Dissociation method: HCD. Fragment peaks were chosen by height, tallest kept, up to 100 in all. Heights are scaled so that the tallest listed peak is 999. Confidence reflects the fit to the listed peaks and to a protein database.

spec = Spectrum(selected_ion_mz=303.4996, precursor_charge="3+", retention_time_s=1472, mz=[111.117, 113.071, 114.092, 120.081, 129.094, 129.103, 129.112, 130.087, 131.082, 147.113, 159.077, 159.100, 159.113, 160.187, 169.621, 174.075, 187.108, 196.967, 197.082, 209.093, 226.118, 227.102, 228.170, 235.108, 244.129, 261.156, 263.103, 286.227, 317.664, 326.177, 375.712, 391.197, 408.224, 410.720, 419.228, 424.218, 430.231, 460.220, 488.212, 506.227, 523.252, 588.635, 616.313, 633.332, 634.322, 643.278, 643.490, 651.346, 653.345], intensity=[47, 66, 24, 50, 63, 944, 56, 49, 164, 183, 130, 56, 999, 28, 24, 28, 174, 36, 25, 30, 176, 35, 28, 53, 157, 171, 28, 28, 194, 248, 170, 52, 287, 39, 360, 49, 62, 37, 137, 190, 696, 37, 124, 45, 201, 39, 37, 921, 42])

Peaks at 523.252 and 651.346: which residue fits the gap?
Peak-to-peak difference 128.094; matches lysine (K), residue mass 128.095.

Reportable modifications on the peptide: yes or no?
No, nothing to report.

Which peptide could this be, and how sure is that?
1. ASVKDFNK (very high, 99%)

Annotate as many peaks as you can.
120.081 = F immonium, 129.103 = y1-H2O, 130.087 = y1-NH3, 131.082 = y2++, 147.113 = y1, 159.077 = b2, 159.113 = internal SV-CO, 187.108 = internal SV, 228.170 = internal VK, 235.108 = internal DF-CO, 244.129 = y2-NH3, 261.156 = y2, 263.103 = internal DF, 317.664 = y5-NH3++, 326.177 = y5++, 375.712 = y6++, 391.197 = y3-NH3, 408.224 = y3, 419.228 = y7++, 430.231 = internal SVKD, 506.227 = y4-NH3, 523.252 = y4, 633.332 = y5-H2O, 634.322 = y5-NH3, 651.346 = y5